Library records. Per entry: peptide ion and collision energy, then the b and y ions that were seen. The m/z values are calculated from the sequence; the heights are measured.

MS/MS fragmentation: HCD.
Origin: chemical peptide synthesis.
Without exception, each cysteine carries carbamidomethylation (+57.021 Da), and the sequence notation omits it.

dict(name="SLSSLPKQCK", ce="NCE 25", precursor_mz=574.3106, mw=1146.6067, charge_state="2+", data={
    147.113: (5, "y1"),
    201.123: (32, "b2"),
    288.155: (11, "b3"),
    307.143: (7, "y2"),
    330.679: (3, "y5++"),
    375.187: (7, "b4"),
    387.221: (3, "y6++"),
    430.737: (10, "y7++"),
    435.202: (4, "y3"),
    474.253: (76, "y8++"),
    488.271: (6, "b5"),
    530.795: (8, "y9++"),
    563.297: (3, "y4"),
    660.350: (100, "y5"),
    773.434: (11, "y6"),
    841.478: (4, "b8"),
    860.466: (16, "y7"),
    947.498: (55, "y8"),
    1001.508: (4, "b9")
})

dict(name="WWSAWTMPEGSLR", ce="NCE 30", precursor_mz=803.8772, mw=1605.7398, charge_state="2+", data={
    175.119: (6, "y1"),
    288.203: (1, "y2"),
    373.166: (32, "b2"),
    432.257: (10, "y4"),
    460.198: (10, "b3"),
    531.235: (7, "b4"),
    561.299: (2, "y5"),
    658.352: (76, "y6"),
    717.314: (1, "b5"),
    789.392: (34, "y7"),
    818.362: (1, "b6"),
    890.440: (64, "y8"),
    1076.519: (47, "y9"),
    1147.556: (26, "y10"),
    1234.589: (100, "y11"),
    1420.668: (4, "y12")
})

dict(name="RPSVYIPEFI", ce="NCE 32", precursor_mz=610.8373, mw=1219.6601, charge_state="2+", data={
    132.102: (15, "y1"),
    279.170: (39, "y2"),
    358.708: (2, "b6++"),
    407.235: (4, "b7++"),
    408.213: (1, "y3"),
    440.262: (4, "b4"),
    471.756: (1, "b8++"),
    505.266: (22, "y4"),
    545.290: (2, "b9++"),
    603.325: (20, "b5"),
    716.409: (92, "b6"),
    813.462: (1, "b7"),
    942.504: (100, "b8"),
    1089.573: (14, "b9")
})

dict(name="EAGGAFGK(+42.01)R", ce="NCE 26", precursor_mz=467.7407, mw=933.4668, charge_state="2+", data={
    175.119: (8, "y1"),
    201.087: (9, "b2"),
    275.161: (12, "y4++"),
    310.679: (7, "y5++"),
    315.130: (1, "b4"),
    339.190: (2, "y6++"),
    345.224: (5, "y2"),
    367.701: (7, "y7++"),
    386.167: (3, "b5"),
    402.246: (76, "y3"),
    549.314: (100, "y4"),
    620.352: (25, "y5"),
    677.373: (12, "y6"),
    734.394: (56, "y7"),
    805.432: (5, "y8")
})

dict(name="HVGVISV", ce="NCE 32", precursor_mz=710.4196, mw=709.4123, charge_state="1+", data={
    205.118: (4, "y2"),
    237.135: (100, "b2"),
    294.156: (29, "b3"),
    318.202: (4, "y3"),
    393.224: (79, "b4"),
    474.292: (2, "y5"),
    506.309: (47, "b5"),
    573.361: (3, "y6"),
    593.341: (11, "b6")
})

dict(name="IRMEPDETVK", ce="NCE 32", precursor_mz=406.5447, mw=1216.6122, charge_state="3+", data={
    147.113: (78, "y1"),
    201.120: (8, "b3++"),
    246.181: (28, "y2"),
    265.641: (4, "b4++"),
    270.192: (61, "b2"),
    344.679: (28, "y6++"),
    347.229: (30, "y3"),
    401.233: (38, "b3"),
    476.271: (32, "y4"),
    530.276: (100, "b4"),
    591.298: (43, "y5"),
    688.351: (42, "y6"),
    742.355: (14, "b6"),
    871.398: (3, "b7")
})